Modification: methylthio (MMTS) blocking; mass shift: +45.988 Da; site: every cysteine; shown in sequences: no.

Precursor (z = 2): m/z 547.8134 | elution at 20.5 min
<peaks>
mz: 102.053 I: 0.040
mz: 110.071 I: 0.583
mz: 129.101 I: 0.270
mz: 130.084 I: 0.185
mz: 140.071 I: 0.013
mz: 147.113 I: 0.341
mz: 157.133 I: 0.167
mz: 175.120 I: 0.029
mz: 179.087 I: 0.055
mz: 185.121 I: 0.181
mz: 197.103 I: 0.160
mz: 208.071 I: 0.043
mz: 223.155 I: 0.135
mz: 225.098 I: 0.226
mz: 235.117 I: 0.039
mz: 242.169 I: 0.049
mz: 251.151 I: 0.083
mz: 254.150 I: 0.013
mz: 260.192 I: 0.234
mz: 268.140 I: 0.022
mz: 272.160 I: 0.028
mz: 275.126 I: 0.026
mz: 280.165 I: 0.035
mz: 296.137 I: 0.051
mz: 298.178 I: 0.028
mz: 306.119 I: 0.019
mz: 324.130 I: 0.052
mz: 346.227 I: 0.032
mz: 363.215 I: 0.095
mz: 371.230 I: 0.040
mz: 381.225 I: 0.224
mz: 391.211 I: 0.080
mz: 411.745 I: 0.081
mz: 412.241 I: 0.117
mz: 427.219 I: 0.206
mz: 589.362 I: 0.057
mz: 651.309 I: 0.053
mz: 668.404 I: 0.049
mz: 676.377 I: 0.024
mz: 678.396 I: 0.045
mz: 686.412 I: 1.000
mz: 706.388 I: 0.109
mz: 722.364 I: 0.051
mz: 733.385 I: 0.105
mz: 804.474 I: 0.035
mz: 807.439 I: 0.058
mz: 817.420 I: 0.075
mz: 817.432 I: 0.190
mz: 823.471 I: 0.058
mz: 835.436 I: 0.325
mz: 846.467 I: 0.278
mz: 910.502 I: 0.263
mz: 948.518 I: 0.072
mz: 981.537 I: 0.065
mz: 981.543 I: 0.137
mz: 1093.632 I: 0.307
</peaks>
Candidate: LASHPSLQ[Deamidated]IK
Chance of being right: 0.99
Alternative assignments: none in contention
Modified residues: deamidation on Q8
Formula: C49H83N13O15
Monoisotopic mass: 1093.6132 Da
Intensity explained: 64%
Backbone bonds with an ion: 8 of 9
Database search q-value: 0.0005
Measured neutral mass: 1093.612 Da
Stretches of unproven order: S6-L7
Identified fragments:
147.113: y1
260.192: y2
589.362: y5
686.412: y6
823.471: y7
412.241: y7^2+
910.502: y8
981.537: y9
272.160: b3
706.388: b7
835.436: b8
948.518: b9
130.084: y1-NH3
371.230: y3-H2O
668.404: y6-H2O
254.150: b3-H2O
391.211: b4-H2O
817.420: b8-H2O
157.133: a2
678.396: a7
807.439: a8
197.103: SH-CO internal
225.098: SH internal
280.165: PSL-H2O internal
296.137: ASH internal
298.178: PSL internal
427.219: PSLQ[Deamidated] internal
110.071: imm H

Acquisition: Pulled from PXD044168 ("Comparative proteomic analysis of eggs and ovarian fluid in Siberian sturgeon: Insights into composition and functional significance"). Sampled organism(s): Acipenser baerii. Proteolytic enzyme: trypsin. The mass spectrometer used for acquisition was Orbitrap Exploris 480.